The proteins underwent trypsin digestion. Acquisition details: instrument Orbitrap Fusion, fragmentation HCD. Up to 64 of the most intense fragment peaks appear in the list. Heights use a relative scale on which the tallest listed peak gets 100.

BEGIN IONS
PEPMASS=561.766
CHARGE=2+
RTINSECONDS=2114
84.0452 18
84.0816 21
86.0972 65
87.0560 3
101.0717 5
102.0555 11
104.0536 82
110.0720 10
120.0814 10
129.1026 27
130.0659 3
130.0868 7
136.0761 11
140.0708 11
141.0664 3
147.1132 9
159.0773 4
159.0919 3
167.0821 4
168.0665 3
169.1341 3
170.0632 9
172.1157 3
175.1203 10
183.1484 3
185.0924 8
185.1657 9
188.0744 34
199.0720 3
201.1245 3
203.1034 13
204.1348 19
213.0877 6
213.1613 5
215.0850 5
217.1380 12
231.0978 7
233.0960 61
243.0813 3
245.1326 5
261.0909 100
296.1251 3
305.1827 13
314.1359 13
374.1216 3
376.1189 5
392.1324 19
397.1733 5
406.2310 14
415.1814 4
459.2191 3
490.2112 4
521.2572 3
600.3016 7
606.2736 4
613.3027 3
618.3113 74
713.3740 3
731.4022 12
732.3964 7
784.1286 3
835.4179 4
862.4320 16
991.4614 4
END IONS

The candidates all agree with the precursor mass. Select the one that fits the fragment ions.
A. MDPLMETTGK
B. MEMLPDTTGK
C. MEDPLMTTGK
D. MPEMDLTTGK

B; MEMLPDTTGK. Ion types: b and y; matched: 5 for A, 10 for B, 8 for C and 5 for D.

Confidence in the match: firm, 99%
Assignments:
m/z 84.05: imm E-H2O
m/z 84.08: imm K-NH3
m/z 86.10: imm L/I
m/z 102.06: imm E
m/z 104.05: imm M
m/z 129.10: y1-H2O
m/z 130.09: y1-NH3
m/z 141.07: int TG-H2O
m/z 147.11: y1
m/z 159.08: int TG
m/z 185.09: int PD-CO
m/z 203.10: int TT
m/z 204.13: y2
m/z 213.09: int PD
m/z 217.14: int ML-CO
m/z 233.10: a2
m/z 243.08: b2-H2O
m/z 245.13: int ML
m/z 261.09: b2
m/z 296.13: int PDT-H2O
m/z 305.18: y3
m/z 314.14: int PDT
m/z 374.12: b3-H2O
m/z 392.13: b3
m/z 406.23: y4
m/z 415.18: int PDTT
m/z 521.26: y5
m/z 600.30: y6-H2O
m/z 618.31: y6
m/z 731.40: y7
m/z 862.43: y8